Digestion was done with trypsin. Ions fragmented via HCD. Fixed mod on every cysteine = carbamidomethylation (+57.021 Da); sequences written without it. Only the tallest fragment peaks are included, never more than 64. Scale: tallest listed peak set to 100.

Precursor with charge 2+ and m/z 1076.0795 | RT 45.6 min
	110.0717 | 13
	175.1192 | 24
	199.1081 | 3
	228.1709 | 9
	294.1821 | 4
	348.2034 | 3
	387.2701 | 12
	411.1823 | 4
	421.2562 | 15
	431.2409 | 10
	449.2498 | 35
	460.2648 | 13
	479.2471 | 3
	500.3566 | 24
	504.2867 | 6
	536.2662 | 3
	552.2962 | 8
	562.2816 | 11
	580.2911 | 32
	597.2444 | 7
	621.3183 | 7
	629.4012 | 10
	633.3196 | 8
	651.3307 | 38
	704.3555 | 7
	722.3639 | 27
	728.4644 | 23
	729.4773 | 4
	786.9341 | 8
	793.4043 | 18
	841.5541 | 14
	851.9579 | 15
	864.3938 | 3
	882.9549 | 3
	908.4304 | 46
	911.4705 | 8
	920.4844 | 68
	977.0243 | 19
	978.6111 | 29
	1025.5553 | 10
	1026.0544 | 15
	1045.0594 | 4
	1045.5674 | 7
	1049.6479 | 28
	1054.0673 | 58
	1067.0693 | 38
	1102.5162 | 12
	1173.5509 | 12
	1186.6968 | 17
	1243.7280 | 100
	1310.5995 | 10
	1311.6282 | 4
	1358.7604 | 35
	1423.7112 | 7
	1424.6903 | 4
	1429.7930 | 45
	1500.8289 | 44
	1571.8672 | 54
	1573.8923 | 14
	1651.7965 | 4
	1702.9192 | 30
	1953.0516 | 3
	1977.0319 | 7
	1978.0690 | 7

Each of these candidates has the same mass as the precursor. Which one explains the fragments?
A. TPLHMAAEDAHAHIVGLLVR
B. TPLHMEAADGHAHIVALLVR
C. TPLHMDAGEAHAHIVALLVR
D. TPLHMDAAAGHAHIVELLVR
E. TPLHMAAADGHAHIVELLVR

TPLHMAAADGHAHIVELLVR, listed as E. Count of matched b and y ions: 20 for A, 16 for B, 16 for C, 28 for D and 34 for E.

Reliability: high
Peak annotations: 175.1192 y1, 387.2701 y3, 500.3566 y4, 629.4012 y5, 728.4644 y6, 841.5541 y7, 978.6111 y8, 1049.6479 y9, 1186.6968 y10, 1243.7280 y11, 1358.7604 y12, 1429.7930 y13, 1500.8289 y14, 1571.8672 y15, 1702.9192 y16, 851.9579 y16++, 920.4844 y17++, 1953.0516 y18, 977.0243 y18++, 1025.5553 y19++, 199.1081 b2, 449.2498 b4, 580.2911 b5, 651.3307 b6, 722.3639 b7, 793.4043 b8, 908.4304 b9, 1102.5162 b11, 1173.5509 b12, 1310.5995 b13, 1423.7112 b14, 1651.7965 b16, 882.9549 b17++, 1977.0319 b19, 911.4705 y17-H2O++, 294.1821 b3-H2O, 431.2409 b4-H2O, 562.2816 b5-H2O, 633.3196 b6-H2O, 704.3555 b7-H2O, 421.2562 a4, 552.2962 a5, 1067.0693 prec-H2O++, 348.2034 internal-PLH, 411.1823 internal-HMAA, 479.2471 internal-PLHM, 621.3183 internal-PLHMAA, 110.0717 imm H, 1026.0544 y19++ 13C